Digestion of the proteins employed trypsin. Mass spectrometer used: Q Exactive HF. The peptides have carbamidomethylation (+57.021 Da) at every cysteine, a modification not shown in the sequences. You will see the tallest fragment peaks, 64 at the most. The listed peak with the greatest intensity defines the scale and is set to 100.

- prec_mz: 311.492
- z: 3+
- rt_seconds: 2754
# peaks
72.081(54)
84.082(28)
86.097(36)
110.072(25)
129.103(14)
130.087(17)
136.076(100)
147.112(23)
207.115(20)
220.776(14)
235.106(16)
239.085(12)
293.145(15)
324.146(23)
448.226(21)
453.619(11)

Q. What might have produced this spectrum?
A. AYIHWDK, 0.98

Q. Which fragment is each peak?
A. 84.082: imm. K-NH3, 86.097: imm. L/I, 110.072: imm. H, 129.103: y1-H2O, 130.087: y1-NH3, 136.076: imm. Y, 147.112: y1, 207.115: a2, 235.106: b2, 293.145: y4^2, 324.146: int HW, 448.226: y3

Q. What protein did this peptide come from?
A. PTS system, mannose-specific IID component (SP_0282, A0A0H2UNG8), residues 218 to 224.

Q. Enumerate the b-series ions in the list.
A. b2.

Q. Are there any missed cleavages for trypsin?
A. No.